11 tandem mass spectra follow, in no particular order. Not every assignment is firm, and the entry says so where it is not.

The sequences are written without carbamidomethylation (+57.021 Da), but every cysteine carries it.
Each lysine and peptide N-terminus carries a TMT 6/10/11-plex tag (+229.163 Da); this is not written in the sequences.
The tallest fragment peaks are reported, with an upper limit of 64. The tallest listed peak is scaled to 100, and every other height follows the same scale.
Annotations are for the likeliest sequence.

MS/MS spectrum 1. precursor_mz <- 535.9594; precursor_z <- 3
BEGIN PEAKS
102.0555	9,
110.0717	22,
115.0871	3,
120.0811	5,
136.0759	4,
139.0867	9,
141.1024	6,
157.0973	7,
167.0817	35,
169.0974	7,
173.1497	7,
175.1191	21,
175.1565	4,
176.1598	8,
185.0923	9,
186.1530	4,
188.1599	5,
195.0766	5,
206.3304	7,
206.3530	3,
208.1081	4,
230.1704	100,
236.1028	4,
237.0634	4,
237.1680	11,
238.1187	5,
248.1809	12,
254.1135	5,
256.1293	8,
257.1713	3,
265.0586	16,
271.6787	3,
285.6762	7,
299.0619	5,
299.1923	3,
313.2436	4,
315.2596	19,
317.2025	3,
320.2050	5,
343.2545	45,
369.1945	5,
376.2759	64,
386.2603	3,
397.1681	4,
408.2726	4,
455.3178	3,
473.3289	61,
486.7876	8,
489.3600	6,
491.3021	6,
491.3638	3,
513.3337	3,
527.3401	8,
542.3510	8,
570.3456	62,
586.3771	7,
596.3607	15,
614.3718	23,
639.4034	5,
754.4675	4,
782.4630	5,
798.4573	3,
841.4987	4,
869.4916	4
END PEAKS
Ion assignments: 376.28 [y(1)]; 473.33 [y(2)]; 237.17 [y(2)^2]; 369.19 [y(4)^2]; 343.25 [b(1)]; 527.34 [b(3)]; 614.37 [b(4)]; 782.46 [b(6)]; 869.49 [b(7)]; 455.32 [y(2)-H2O]; 542.35 [y(3)-H3PO4]; 271.68 [y(3)-H3PO4^2]; 639.40 [y(4)-H3PO4]; 320.21 [y(4)-H3PO4^2]; 596.36 [b(4)-H2O]; 315.26 [a(1)]; 586.38 [a(4)]; 754.47 [a(6)]; 841.50 [a(7)]; 238.12 [int. SPA-H2O]; 256.13 [int. SPA]; 230.17 [cleaved tag]
Top candidate: LPSSPASPS(ph)PK
Confidence: very strong, 99%

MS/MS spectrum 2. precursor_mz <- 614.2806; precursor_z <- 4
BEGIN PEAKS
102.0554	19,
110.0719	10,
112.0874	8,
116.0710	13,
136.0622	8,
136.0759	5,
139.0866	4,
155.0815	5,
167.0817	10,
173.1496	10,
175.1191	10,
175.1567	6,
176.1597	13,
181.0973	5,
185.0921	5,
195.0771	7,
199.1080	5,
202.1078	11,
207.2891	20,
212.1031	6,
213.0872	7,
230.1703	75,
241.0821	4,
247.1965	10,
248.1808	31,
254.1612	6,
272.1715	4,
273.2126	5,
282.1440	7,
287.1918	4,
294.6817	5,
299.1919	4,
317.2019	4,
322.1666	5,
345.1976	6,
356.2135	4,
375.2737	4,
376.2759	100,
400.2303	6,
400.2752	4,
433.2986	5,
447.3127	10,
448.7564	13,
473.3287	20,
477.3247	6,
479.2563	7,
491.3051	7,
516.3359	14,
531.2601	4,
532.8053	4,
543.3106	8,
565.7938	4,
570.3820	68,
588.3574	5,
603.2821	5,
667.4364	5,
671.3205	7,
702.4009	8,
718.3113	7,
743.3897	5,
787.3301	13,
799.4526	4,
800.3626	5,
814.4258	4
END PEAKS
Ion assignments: 376.28 [y(1)]; 491.31 [y(2)]; 588.36 [y(3)]; 294.68 [y(3)^2]; 702.40 [y(5)]; 799.45 [y(6)]; 400.23 [y(6)^2]; 448.76 [y(7)^2]; 345.20 [b(1)]; 603.28 [b(3)]; 718.31 [b(4)]; 787.33 [b(5)-H3PO4]; 317.20 [a(1)]; 212.10 [int. PGG]; 102.06 [imm. E]; 112.09 [imm. R-NH3]; 230.17 [cleaved tag]
Top candidate: DEEDS(ph)PRPRS(ph)PPGGPDK
Confidence: very strong, 99%

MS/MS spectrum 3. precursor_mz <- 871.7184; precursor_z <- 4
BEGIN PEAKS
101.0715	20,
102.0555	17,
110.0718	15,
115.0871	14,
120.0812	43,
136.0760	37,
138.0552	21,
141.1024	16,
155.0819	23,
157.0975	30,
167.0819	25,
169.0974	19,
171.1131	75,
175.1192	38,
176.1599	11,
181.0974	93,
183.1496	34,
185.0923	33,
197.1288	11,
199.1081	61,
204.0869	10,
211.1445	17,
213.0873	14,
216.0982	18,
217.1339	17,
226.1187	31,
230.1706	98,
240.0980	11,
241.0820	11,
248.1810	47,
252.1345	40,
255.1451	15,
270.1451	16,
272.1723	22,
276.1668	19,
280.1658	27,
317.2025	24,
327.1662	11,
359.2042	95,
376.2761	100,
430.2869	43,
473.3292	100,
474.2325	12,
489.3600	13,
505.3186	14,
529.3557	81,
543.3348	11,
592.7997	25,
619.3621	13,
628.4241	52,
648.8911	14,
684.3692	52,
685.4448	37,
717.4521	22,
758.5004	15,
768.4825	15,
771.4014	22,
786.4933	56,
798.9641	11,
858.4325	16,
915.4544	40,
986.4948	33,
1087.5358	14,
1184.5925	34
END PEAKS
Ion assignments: none made
Top candidate: no confident match

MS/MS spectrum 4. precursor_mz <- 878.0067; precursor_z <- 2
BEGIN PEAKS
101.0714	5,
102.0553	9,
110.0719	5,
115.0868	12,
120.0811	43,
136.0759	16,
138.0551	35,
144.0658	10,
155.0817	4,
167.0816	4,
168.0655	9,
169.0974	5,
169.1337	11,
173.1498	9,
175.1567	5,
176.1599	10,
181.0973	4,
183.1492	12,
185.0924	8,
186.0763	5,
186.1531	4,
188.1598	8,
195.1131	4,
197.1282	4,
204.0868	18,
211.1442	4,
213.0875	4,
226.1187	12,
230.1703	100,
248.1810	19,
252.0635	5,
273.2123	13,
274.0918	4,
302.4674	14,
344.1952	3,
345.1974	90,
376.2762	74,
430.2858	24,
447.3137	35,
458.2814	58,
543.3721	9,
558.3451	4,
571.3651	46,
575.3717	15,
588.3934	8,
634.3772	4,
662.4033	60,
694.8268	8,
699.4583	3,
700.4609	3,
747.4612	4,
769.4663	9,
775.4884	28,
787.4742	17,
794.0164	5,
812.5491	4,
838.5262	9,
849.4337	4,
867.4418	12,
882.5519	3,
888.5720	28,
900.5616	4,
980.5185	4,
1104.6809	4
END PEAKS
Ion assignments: 376.28 [y(1)]; 447.31 [y(2)]; 575.37 [y(3)]; 662.40 [y(4)]; 775.49 [y(5)]; 888.57 [y(6)]; 980.52 [b(7)]; 430.29 [y(2)-NH3]; 558.35 [y(3)-NH3]; 273.21 [a(1)]; 101.07 [imm. Q]; 230.17 [cleaved tag]
Top candidate: AT(ph)GATRLISQAK
Confidence: moderate, 75%
Next best: ATGAT(ph)RLISQAK (very weak, 10%)
The fragments leave the site open.

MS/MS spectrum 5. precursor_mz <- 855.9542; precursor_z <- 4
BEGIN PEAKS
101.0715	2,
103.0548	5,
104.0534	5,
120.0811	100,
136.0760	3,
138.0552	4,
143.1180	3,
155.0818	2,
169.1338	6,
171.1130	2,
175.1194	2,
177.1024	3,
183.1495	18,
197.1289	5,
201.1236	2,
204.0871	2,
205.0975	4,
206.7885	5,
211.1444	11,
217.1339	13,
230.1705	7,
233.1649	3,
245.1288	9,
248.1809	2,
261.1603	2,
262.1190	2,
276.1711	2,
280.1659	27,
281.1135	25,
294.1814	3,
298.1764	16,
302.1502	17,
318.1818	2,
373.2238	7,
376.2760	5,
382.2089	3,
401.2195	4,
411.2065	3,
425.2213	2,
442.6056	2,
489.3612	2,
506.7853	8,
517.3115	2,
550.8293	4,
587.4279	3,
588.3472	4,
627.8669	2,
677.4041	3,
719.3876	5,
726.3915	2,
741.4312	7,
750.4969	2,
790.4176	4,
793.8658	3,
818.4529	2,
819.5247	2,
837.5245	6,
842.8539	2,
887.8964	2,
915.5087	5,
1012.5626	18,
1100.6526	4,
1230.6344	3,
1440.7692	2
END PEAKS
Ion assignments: none made
Top candidate: unknown

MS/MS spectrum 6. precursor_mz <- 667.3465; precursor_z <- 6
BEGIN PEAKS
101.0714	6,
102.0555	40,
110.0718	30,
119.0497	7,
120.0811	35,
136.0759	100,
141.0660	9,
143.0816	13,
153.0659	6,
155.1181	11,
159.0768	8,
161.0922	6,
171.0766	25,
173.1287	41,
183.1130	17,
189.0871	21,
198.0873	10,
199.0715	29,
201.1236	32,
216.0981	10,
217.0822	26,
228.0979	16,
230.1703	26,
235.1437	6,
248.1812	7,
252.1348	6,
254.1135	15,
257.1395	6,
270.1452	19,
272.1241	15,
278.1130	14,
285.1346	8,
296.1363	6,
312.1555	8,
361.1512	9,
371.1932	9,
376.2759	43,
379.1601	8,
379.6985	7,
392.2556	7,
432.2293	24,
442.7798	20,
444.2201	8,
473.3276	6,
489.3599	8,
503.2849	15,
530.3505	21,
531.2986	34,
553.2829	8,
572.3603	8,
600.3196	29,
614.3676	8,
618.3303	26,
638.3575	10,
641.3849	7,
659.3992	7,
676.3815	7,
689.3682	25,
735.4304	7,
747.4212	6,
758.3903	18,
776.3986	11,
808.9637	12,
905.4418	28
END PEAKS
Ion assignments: none made
Top candidate: no confident match

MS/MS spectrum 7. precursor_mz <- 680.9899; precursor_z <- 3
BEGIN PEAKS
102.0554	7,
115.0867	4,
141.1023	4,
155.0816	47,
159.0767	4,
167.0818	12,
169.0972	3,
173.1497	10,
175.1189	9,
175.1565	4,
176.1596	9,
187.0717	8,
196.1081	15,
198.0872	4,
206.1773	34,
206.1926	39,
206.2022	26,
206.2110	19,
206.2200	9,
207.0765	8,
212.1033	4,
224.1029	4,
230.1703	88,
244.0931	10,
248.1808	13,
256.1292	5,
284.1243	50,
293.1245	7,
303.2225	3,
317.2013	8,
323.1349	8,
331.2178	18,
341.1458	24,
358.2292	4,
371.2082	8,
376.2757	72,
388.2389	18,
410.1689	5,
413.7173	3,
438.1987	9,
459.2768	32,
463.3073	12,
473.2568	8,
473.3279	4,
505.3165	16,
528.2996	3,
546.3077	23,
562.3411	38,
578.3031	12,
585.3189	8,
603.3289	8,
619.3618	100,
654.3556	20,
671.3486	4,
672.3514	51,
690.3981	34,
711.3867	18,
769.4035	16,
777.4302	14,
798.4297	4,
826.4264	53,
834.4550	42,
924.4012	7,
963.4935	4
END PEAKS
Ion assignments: 376.28 [y(1)]; 505.32 [y(2)]; 562.34 [y(3)]; 619.36 [y(4)]; 690.40 [y(5)]; 777.43 [y(6)]; 834.46 [y(7)]; 963.49 [y(8)]; 317.20 [b(1)]; 388.24 [b(2)]; 459.28 [b(3)]; 546.31 [b(4)]; 603.33 [b(5)]; 924.40 [b(8)]; 528.30 [b(4)-H2O]; 585.32 [b(5)-H2O]; 672.35 [b(6)-H3PO4]; 769.40 [b(7)-H3PO4]; 826.43 [b(8)-H3PO4]; 155.08 [int. PG]; 159.08 [int. AS]; 187.07 [int. GE]; 212.10 [int. GPG]; 244.09 [int. GEG]; 284.12 [int. PGE]; 341.15 [int. GPGE]; 438.20 [int. PGPGE]; 102.06 [imm. E]; 230.17 [cleaved tag]
Top candidate: SAASGS(ph)PGPGEGSAGGEK
Confidence: very strong, 99%

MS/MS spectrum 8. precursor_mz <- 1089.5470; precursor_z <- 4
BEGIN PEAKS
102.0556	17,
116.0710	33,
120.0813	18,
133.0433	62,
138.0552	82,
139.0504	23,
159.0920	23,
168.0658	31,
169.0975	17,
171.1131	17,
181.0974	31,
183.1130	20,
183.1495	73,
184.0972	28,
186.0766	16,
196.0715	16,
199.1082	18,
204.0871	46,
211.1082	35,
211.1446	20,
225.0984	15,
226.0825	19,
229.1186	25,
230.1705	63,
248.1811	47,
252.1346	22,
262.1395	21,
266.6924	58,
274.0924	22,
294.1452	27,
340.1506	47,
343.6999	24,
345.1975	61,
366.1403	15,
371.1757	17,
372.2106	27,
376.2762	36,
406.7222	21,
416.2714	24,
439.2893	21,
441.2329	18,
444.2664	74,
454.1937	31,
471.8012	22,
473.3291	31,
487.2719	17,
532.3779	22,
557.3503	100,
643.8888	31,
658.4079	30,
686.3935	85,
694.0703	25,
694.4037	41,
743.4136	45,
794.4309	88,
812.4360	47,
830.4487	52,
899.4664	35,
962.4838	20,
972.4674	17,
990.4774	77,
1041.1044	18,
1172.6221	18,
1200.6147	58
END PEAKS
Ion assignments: none made
Top candidate: no peptide assigned

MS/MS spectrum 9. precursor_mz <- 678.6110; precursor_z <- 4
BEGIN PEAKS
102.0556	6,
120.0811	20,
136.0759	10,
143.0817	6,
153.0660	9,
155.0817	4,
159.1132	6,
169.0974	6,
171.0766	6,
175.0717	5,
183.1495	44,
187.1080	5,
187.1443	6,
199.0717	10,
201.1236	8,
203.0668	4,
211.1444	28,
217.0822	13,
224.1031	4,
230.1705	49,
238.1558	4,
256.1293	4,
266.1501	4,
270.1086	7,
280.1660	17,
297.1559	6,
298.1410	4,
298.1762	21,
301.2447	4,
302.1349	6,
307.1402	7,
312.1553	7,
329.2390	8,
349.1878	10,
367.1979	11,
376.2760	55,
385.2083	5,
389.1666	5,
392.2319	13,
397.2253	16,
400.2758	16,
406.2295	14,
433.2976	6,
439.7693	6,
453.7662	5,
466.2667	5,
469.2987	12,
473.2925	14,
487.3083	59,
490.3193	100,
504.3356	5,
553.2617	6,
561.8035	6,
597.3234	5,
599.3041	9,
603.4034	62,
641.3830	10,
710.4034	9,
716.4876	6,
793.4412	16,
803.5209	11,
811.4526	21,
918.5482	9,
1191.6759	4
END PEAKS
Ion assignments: none made
Top candidate: unassigned

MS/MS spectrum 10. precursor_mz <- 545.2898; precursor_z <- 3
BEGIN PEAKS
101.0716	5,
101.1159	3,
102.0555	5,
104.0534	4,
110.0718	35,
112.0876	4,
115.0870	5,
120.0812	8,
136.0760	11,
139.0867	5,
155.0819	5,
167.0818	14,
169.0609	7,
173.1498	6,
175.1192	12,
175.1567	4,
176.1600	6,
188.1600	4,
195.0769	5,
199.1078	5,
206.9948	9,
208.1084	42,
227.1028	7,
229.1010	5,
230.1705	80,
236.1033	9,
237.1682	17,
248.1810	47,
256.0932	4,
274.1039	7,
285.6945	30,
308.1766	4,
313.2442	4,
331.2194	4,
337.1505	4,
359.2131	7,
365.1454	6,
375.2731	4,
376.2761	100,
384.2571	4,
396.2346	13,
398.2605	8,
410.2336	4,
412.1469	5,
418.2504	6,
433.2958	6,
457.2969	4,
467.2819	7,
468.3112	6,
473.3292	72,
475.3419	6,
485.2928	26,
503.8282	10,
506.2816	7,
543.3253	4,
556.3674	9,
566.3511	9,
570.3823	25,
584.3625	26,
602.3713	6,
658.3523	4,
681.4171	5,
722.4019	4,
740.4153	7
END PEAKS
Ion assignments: 376.28 [y(1)]; 473.33 [y(2)]; 237.17 [y(2)^2]; 570.38 [y(3)]; 285.69 [y(3)^2]; 398.26 [b(2)]; 485.29 [b(3)]; 584.36 [b(4)]; 681.42 [y(4)-H2O]; 467.28 [b(3)-H2O]; 566.35 [b(4)-H2O]; 740.42 [b(6)-H3PO4]; 457.30 [a(3)]; 556.37 [a(4)]; 199.11 [int. PE-CO]; 227.10 [int. PE]; 102.06 [imm. E]; 230.17 [cleaved tag]
Top candidate: PASVSS(ph)PEPPK
Confidence: moderate, 65%
Next best: PASVS(ph)SPEPPK (very weak, 35%)
The fragments leave the site open.

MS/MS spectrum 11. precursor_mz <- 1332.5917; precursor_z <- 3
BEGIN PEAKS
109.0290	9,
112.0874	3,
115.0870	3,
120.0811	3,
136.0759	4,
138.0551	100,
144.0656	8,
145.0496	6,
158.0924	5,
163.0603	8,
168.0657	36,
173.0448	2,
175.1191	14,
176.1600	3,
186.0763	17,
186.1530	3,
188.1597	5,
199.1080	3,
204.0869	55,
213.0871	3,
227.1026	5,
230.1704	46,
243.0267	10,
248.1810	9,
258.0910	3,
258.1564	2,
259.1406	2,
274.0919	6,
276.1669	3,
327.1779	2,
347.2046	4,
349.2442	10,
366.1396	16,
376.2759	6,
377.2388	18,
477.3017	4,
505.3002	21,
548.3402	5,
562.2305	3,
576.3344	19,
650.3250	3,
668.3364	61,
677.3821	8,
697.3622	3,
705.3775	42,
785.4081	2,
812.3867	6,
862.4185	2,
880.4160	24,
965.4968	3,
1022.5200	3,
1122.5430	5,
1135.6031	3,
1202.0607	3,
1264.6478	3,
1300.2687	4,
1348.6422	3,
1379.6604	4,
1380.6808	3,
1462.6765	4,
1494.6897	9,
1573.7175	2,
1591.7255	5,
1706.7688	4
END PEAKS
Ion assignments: none made
Top candidate: no confident match

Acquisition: The sample analysed here came from Homo sapiens. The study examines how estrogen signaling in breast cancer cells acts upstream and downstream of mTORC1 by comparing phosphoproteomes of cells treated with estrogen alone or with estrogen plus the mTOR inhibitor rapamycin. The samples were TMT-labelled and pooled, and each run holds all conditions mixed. These spectra were measured on Q Exactive.